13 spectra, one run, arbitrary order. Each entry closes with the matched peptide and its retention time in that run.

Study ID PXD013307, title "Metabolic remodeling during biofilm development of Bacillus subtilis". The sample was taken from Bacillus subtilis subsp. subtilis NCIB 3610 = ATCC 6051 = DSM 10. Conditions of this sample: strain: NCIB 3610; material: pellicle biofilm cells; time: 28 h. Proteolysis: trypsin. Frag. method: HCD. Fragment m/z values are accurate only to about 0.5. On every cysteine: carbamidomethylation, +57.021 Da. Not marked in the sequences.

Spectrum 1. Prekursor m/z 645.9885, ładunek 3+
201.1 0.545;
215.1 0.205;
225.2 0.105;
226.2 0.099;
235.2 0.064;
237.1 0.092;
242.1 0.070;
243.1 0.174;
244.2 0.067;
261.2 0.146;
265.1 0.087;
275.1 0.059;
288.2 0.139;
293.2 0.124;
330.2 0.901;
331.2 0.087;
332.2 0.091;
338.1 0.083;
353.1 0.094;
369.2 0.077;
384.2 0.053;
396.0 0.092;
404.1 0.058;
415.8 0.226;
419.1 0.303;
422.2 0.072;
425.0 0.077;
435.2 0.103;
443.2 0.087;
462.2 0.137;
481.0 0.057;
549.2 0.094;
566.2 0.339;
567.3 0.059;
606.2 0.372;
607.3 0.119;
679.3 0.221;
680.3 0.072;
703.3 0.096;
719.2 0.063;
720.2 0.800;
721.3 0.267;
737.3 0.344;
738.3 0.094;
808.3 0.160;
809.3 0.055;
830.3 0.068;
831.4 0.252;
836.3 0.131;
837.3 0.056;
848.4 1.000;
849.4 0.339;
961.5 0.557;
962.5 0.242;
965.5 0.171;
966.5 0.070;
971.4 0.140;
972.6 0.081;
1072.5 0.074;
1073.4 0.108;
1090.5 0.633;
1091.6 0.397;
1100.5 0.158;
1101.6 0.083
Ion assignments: 261.2 [y2], 332.2 [y3], 419.1 [y4], 679.3 [y6], 808.3 [y7], 971.4 [y8], 1100.5 [y9], 237.1 [b2], 338.1 [b3], 680.3 [b6], 737.3 [b7], 369.2 [b7(2+)], 836.3 [b8], 965.5 [b9], 243.1 [y2-H2O], 719.2 [b7-H2O], 720.2 [b7-NH3], 549.2 [y5-NH3 or b5-NH3], 566.2 [y5 or b5], 721.3 [b7-NH3 iso1], 738.3 [b7 iso1], 809.3 [y7 iso1], 837.3 [b8 iso1], 966.5 [b9 iso1], 972.6 [y8 iso1], 1101.6 [y9 iso1]
Potential peptides:
1. VHTVENGVEYELFSANK: 99%
Recorded at 39.3 min

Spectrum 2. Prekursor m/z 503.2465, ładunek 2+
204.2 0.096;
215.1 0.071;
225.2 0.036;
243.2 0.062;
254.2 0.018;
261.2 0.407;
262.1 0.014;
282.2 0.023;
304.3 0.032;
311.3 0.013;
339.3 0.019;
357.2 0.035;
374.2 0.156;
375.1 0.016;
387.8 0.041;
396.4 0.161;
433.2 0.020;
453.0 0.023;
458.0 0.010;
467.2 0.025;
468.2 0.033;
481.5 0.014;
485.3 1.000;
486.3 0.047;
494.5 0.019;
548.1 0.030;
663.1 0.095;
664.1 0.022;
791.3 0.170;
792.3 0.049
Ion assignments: 304.3 [y2], 433.2 [y3], 548.1 [y4], 663.1 [y5], 791.3 [y6], 396.4 [y6(2+)], 453.0 [y7(2+)], 215.1 [b2], 664.1 [y5 iso1], 792.3 [y6 iso1]
Potential peptides:
1. TIKDDEER: 99%
Recorded at 14.9 min

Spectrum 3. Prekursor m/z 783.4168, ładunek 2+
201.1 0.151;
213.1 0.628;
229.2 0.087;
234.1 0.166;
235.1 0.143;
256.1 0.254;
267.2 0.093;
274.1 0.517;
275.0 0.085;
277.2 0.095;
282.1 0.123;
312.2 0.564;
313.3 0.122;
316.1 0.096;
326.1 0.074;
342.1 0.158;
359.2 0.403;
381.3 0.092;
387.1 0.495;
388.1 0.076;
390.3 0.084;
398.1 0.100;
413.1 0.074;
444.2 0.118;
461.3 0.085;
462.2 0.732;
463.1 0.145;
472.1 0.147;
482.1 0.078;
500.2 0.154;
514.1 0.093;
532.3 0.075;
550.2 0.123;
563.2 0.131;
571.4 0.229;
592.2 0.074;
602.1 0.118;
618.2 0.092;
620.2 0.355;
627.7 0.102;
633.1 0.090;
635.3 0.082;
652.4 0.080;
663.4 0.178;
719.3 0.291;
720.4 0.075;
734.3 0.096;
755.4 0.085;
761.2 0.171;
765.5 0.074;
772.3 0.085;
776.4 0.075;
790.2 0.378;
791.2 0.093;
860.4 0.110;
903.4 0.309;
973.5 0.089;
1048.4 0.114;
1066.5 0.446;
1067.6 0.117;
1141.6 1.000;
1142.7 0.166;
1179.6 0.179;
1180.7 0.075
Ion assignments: 234.1 [y2], 462.2 [y4], 563.2 [y5], 620.2 [y6], 719.3 [y7], 790.2 [y8], 903.4 [y9], 1066.5 [y10], 1179.6 [y11], 274.1 [b3], 387.1 [b4], 500.2 [b5], 663.4 [b6], 776.4 [b7], 444.2 [y4-H2O], 256.1 [b3-H2O], 482.1 [b5-H2O], 359.2 [a4], 472.1 [a5], 635.3 [a6], 388.1 [b4 iso1], 463.1 [y4 iso1], 720.4 [y7 iso1], 791.2 [y8 iso1], 1067.6 [y10 iso1], 1180.7 [y11 iso1]
Potential peptides:
1. ASDIIYIAVGTPMSK: 99%
Recorded at 48.8 min

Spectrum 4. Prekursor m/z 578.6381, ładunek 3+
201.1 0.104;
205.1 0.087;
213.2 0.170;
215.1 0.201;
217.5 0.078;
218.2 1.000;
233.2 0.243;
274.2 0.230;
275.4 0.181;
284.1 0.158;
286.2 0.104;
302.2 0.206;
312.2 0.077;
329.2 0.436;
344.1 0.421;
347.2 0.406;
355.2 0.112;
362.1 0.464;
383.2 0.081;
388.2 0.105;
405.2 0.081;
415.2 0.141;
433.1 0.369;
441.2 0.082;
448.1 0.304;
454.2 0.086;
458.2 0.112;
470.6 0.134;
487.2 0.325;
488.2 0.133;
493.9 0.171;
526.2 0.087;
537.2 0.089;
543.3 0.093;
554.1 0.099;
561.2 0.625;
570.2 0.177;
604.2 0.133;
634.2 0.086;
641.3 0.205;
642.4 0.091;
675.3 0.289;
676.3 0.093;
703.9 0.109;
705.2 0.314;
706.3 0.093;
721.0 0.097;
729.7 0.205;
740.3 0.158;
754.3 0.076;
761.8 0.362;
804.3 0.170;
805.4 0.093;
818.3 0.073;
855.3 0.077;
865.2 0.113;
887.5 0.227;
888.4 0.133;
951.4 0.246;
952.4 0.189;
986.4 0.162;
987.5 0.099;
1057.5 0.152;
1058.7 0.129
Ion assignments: 487.2 [y4], 634.2 [y5], 705.2 [y6], 804.3 [y7], 951.4 [y8], 561.2 [y10(2+)], 675.3 [y12(2+)], 703.9 [y13(2+)], 761.8 [y14(2+)], 818.3 [y15(2+)], 213.2 [b2], 488.2 [y4 iso1], 706.3 [y6 iso1], 805.4 [y7 iso1], 952.4 [y8 iso1]
Potential peptides:
1. VIDGNNGLFVAM[Oxidation]PSKR: 99%
Recorded at 32.9 min

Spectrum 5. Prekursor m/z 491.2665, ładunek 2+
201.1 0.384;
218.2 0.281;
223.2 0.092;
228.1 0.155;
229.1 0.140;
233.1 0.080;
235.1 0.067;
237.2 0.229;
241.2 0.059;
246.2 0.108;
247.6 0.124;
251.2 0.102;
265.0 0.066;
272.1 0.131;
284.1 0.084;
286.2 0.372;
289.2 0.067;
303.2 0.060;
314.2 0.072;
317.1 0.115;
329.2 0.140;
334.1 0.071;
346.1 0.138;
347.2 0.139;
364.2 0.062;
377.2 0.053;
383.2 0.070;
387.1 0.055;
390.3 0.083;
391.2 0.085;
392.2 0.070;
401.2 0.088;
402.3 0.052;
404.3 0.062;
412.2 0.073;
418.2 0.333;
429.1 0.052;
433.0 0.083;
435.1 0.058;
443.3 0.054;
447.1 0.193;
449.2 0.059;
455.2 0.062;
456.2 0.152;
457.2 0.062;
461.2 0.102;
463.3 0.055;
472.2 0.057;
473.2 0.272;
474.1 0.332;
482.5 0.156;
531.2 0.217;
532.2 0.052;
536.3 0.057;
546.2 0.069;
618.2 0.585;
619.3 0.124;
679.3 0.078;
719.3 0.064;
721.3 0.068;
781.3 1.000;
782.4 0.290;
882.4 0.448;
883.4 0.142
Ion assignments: 218.2 [y2], 347.2 [y3], 418.2 [y4], 531.2 [y5], 618.2 [y6], 781.3 [y7], 391.2 [y7(2+)], 882.4 [y8], 201.1 [b2], 364.2 [b3], 401.2 [y4-NH3], 346.1 [b3-H2O], 546.2 [b5-H2O], 482.5 [precursor-H2O(2+)], 532.2 [y5 iso1], 619.3 [y6 iso1], 782.4 [y7 iso1], 883.4 [y8 iso1]
Potential peptides:
1. VTYSLAEAK: 99%
Recorded at 26.7 min

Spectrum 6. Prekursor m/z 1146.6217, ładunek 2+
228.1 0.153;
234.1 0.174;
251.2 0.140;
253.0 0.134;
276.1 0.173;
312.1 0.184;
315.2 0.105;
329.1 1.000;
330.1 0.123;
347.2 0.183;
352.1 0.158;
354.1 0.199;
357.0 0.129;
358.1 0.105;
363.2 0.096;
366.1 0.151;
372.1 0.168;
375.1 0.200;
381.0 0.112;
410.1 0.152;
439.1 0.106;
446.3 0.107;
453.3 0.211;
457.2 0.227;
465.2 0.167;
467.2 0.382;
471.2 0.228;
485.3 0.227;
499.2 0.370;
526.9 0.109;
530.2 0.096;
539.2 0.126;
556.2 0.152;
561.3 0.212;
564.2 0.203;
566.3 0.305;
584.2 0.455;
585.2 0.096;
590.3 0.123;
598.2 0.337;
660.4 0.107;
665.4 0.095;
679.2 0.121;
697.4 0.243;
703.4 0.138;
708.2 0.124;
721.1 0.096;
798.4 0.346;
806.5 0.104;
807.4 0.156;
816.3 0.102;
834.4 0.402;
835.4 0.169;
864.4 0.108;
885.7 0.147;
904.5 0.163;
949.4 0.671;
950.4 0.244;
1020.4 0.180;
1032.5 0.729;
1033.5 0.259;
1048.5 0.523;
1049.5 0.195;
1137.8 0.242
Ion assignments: 329.1 [y3], 499.2 [y5], 598.2 [y6], 798.4 [y8], 1032.5 [y10], 904.5 [y17(2+)], 485.3 [b6], 584.2 [b7], 834.4 [b9], 949.4 [b10], 1048.5 [b11], 312.1 [y3-NH3], 467.2 [b6-H2O], 566.3 [b7-H2O], 816.3 [b9-H2O], 457.2 [a6], 697.4 [y7 or b8], 1137.8 [precursor-H2O(2+)], 585.2 [b7 iso1], 835.4 [b9 iso1], 950.4 [b10 iso1], 1033.5 [y10 iso1], 1049.5 [b11 iso1]
Potential peptides:
1. IGAGSVVLHDVPDFSTVVGIPGR: 99%
Recorded at 53.7 min

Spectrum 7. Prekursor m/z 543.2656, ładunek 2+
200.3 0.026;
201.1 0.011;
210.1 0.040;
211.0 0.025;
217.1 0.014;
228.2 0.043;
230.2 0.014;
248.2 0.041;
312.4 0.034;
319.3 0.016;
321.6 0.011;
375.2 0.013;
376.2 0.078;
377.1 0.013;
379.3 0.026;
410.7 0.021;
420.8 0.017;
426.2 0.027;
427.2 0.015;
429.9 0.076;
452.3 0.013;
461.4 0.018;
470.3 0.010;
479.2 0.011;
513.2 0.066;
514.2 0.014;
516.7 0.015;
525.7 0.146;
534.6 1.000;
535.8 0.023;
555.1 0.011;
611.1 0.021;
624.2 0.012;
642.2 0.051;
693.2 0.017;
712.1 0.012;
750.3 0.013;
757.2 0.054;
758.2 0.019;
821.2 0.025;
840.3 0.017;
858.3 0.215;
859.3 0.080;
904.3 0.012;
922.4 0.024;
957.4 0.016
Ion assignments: 248.2 [y2], 376.2 [y4], 513.2 [y5], 642.2 [y6], 757.2 [y7], 379.3 [y7(2+)], 858.3 [y8], 429.9 [y8(2+)], 228.2 [b2], 210.1 [b2-H2O], 426.2 [b4-H2O], 821.2 [b8-NH3], 922.4 [b9-NH3], 377.1 [y4 iso1], 514.2 [y5 iso1], 758.2 [y7 iso1], 859.3 [y8 iso1]
Potential peptides:
1. QVTDEHGATK: 99%
Recorded at 14.3 min

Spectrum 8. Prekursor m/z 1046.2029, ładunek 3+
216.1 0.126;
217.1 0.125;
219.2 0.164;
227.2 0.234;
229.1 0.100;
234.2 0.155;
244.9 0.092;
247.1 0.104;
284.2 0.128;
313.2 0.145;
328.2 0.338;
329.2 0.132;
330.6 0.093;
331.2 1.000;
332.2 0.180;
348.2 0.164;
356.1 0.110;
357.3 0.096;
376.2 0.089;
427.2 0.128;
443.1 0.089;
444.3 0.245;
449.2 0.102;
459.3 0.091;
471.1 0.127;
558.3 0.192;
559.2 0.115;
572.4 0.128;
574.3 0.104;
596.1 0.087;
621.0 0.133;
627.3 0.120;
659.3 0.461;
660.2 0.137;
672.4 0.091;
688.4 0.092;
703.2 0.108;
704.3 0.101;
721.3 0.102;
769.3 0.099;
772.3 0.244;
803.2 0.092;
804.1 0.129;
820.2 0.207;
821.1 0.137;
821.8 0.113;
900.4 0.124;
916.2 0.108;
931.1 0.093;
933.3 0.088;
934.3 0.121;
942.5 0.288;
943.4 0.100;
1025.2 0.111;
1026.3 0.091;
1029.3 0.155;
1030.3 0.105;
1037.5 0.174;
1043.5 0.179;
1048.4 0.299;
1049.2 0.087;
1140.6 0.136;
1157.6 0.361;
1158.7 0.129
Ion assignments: 234.2 [y2], 331.2 [y3], 444.3 [y4], 558.3 [y5], 659.3 [y6], 772.3 [y7], 942.5 [y9], 1043.5 [y10], 1157.6 [y11], 227.2 [b2], 356.1 [b3], 427.2 [b4], 574.3 [b5], 703.2 [b6], 216.1 [y2-H2O], 1140.6 [y11-NH3], 900.4 [b8-H2O], 1029.3 [b9-H2O], 328.2 [a3], 660.2 [y6 iso1], 943.4 [y9 iso1], 1030.3 [b9-H2O iso1], 1158.7 [y11 iso1]
Potential peptides:
1. IIEAM[Oxidation]ETNEPFTFGGNVLNTGLITNLPSK: 99%
Recorded at 60.5 min

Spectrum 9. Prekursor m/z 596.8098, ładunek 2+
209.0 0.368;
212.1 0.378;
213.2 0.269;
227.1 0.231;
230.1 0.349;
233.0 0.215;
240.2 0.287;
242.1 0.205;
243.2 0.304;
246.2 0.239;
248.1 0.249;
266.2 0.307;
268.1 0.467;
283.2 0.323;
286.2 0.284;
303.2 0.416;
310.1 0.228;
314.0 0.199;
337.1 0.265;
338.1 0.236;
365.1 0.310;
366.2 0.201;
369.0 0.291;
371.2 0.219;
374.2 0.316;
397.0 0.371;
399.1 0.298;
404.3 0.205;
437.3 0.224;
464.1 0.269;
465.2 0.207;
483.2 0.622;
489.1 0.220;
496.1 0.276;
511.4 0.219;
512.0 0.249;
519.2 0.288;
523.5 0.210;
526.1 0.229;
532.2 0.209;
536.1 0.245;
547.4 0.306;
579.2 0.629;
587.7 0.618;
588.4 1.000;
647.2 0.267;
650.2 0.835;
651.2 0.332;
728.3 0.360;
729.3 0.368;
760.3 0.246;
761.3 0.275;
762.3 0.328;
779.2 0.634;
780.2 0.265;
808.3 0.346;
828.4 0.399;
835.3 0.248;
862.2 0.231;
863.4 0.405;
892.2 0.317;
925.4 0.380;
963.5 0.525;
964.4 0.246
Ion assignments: 437.3 [y3], 536.1 [y4], 828.4 [y6], 925.4 [y7], 268.1 [b2], 365.1 [b3], 519.2 [y4-NH3], 240.2 [a2], 337.1 [a3], 587.7 [precursor-H2O(2+)]
Potential peptides:
1. [Gln->pyro-Glu]-QRPYEVVYR: 98%
Recorded at 30.9 min

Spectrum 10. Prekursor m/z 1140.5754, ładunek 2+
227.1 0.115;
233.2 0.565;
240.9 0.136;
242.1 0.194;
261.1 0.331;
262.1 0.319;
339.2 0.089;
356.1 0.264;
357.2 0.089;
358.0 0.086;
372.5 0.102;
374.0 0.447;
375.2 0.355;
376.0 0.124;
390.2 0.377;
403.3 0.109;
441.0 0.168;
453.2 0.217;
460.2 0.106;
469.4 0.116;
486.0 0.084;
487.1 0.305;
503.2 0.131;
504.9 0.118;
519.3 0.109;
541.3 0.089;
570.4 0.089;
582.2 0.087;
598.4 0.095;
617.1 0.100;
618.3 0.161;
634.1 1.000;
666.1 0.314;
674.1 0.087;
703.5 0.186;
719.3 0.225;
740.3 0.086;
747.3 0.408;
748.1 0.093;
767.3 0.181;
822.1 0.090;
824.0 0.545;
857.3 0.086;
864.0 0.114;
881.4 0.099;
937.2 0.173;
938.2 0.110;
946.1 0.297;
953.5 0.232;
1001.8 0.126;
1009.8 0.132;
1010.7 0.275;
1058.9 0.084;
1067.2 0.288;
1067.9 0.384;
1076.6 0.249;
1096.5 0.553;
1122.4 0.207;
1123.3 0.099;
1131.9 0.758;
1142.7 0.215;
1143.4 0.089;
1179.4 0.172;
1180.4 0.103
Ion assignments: 503.2 [y4], 666.1 [y5], 1179.4 [y9], 703.5 [y11(2+)], 824.0 [y13(2+)], 881.4 [y14(2+)], 946.1 [y15(2+)], 1010.7 [y16(2+)], 1067.2 [y17(2+)], 261.1 [b2], 390.2 [b3], 519.3 [b4], 634.1 [b5], 747.3 [b6], 857.3 [b7-H2O], 233.2 [a2], 719.3 [a6], 937.2 [y7 or y15-H2O(2+)], 1131.9 [precursor-H2O(2+)], 748.1 [b6 iso1], 1180.4 [y9 iso1]
Potential peptides:
1. FIEEDLKPEIERDYQIDK: 99%
Recorded at 38.3 min

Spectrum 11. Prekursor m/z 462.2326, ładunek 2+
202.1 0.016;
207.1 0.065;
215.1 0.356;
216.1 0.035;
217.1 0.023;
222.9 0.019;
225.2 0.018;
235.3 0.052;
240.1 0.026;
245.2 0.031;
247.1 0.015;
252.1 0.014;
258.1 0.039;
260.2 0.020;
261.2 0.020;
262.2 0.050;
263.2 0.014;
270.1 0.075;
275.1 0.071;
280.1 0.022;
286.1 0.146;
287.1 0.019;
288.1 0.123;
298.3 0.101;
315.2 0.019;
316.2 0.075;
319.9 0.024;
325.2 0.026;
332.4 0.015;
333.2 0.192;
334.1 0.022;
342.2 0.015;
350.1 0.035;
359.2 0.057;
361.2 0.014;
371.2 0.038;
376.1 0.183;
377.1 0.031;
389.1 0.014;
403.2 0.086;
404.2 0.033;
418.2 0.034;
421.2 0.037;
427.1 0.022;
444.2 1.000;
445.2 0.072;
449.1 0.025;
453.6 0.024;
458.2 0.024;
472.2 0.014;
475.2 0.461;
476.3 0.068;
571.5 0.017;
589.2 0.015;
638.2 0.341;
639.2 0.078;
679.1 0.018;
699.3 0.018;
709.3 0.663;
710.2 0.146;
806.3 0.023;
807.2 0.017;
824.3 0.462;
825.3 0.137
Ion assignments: 262.2 [y2], 376.1 [y3], 475.2 [y4], 638.2 [y5], 709.3 [y6], 824.3 [y7], 215.1 [b2], 286.1 [b3], 449.1 [b4], 359.2 [y3-NH3], 458.2 [y4-NH3], 806.3 [y7-H2O], 258.1 [a3], 421.2 [a4], 377.1 [y3 iso1], 476.3 [y4 iso1], 639.2 [y5 iso1], 710.2 [y6 iso1], 825.3 [y7 iso1]
Potential peptides:
1. VDAYVNSR: 99%
Recorded at 19.3 min

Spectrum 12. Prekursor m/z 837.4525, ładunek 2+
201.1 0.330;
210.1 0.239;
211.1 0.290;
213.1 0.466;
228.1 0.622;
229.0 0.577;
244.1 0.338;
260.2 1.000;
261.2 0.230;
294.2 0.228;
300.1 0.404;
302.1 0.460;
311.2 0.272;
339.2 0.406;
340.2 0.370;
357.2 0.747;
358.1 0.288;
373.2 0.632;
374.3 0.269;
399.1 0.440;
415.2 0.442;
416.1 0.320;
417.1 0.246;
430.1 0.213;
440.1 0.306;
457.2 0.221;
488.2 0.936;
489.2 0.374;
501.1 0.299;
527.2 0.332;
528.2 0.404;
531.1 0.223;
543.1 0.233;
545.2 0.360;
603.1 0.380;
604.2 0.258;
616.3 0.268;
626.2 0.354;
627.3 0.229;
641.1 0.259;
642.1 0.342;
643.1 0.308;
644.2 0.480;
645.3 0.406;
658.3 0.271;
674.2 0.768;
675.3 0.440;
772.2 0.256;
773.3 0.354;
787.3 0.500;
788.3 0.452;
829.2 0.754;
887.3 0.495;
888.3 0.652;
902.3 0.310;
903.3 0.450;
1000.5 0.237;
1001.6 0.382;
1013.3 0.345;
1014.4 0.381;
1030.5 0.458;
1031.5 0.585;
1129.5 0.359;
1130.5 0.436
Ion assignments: 260.2 [y2], 373.2 [y3], 488.2 [y4], 603.1 [y5], 674.2 [y6], 787.3 [y7], 902.3 [y8], 1030.5 [y9], 1129.5 [y10], 773.3 [y14(2+)], 228.1 [b2], 357.2 [b3], 545.2 [b5], 644.2 [b6], 772.2 [b7], 887.3 [b8], 1000.5 [b9], 210.1 [b2-H2O], 211.1 [b2-NH3], 339.2 [b3-H2O], 440.1 [b4-H2O], 527.2 [b5-H2O], 528.2 [b5-NH3], 626.2 [b6-H2O], 430.1 [a4], 616.3 [a6], 489.2 [y4 iso1], 675.3 [y6 iso1]
Potential peptides:
1. KVETSVQDIADDLIK: 99%
Recorded at 46.1 min

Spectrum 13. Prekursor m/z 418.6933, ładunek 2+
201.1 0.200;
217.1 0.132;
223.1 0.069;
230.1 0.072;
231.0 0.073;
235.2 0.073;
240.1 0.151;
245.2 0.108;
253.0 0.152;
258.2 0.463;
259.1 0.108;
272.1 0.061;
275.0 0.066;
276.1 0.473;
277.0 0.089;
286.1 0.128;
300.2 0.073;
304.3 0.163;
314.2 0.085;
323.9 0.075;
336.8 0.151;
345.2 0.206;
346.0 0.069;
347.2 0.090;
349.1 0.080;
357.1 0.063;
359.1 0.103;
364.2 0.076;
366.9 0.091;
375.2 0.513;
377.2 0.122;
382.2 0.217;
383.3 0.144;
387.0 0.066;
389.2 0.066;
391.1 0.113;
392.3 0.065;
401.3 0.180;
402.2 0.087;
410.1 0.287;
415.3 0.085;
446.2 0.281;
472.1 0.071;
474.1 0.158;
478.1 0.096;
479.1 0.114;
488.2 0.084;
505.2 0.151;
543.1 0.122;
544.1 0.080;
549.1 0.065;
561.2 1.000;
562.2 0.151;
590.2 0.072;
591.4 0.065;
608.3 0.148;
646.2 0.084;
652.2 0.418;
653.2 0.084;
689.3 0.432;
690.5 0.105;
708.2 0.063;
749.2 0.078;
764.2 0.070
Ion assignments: 276.1 [y2], 391.1 [y3], 505.2 [y4], 652.2 [y5], 749.2 [y6], 375.2 [y6(2+)], 446.2 [b4], 561.2 [b5], 258.2 [y2-H2O], 488.2 [y4-NH3], 314.2 [b3-H2O], 543.1 [b5-H2O], 562.2 [b5 iso1], 653.2 [y5 iso1]
Potential peptides:
1. SPFNDEK: 99%
Recorded at 19.3 min